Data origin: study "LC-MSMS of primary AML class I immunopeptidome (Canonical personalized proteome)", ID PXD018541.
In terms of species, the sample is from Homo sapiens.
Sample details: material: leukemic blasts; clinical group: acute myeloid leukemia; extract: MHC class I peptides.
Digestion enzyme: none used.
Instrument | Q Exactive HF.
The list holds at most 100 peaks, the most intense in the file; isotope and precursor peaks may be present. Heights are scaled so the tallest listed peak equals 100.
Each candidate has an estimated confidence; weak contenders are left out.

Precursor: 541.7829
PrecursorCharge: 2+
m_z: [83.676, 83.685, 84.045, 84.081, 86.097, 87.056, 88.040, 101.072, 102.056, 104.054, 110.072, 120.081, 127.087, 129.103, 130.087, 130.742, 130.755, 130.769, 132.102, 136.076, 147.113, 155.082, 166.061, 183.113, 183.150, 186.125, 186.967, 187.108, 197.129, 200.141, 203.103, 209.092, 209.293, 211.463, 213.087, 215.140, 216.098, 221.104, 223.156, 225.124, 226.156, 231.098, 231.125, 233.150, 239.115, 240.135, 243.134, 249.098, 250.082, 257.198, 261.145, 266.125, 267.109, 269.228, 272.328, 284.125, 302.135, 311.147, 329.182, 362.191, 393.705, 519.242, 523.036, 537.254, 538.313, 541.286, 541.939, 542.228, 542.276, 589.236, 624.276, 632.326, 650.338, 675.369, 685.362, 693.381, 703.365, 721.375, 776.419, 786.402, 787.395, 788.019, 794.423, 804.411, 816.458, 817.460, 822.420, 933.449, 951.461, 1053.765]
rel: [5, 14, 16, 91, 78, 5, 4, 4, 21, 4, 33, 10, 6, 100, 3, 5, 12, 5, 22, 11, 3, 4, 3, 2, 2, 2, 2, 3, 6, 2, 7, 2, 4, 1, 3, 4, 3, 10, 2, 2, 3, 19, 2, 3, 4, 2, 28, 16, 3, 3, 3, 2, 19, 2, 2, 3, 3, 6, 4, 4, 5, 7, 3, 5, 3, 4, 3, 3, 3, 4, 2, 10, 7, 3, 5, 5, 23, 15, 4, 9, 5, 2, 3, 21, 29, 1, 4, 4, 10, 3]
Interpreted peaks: 132.102 is y1+; 261.145 is y2+; 362.191 is y3+; 816.458 is y7+; 267.109 is b2+; 537.254 is b4+; 650.338 is b5+; 721.375 is b6+; 822.420 is b7+; 951.461 is b8+; 243.134 is y2-H2O+; 249.098 is b2-H2O+; 519.242 is b4-H2O+; 632.326 is b5-H2O+; 703.365 is b6-H2O+; 804.411 is b7-H2O+; 933.449 is b8-H2O+; 102.056 is a1+; 239.115 is a2+; 693.381 is a6+; 794.423 is a7+; 203.103 is internal TE-CO; 213.087 is internal TE-H2O; 231.098 is internal TE; 284.125 is internal ATE-H2O; 302.135 is internal ATE; 84.045 is immonium E-H2O; 86.097 is immonium L/I; 87.056 is immonium N; 110.072 is immonium H; 817.460 is y7+ M+1
Likeliest peptide: EHNRIATEL (confidence 80%) or EHNRLATEL (confidence 20%)
Mass alone cannot separate the I and L versions.